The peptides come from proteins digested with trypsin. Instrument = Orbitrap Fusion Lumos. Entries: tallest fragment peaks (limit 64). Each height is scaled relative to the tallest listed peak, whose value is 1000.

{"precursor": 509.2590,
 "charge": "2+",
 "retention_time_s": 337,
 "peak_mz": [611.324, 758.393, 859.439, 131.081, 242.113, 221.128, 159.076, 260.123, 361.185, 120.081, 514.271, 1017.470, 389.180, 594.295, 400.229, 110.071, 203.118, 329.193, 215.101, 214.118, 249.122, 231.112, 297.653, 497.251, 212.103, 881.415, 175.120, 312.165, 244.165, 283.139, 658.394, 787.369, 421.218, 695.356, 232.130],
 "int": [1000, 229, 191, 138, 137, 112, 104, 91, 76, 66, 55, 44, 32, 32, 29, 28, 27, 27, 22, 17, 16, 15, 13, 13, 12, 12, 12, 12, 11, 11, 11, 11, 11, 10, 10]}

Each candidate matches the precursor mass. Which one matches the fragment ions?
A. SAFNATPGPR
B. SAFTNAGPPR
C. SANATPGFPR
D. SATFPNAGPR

SATFPNAGPR, candidate D. b and y ions that find a matching peak: 4 for A, 4 for B, 3 for C and 9 for D.

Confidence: firm, 99%
Annotation: 120.081 -> imm. F, 131.081 -> a2, 159.076 -> b2, 175.120 -> y1, 212.103 -> int. PN, 221.128 -> int. TF-CO, 231.112 -> int. TF-H2O, 232.130 -> a3, 242.113 -> b3-H2O, 249.122 -> int. TF, 260.123 -> b3, 283.139 -> int. PNA, 297.653 -> y6-NH3^2, 312.165 -> y3-NH3, 329.193 -> y3, 389.180 -> b4-H2O, 400.229 -> y4, 421.218 -> y8-H2O^2, 514.271 -> y5, 594.295 -> y6-NH3, 611.324 -> y6, 758.393 -> y7, 859.439 -> y8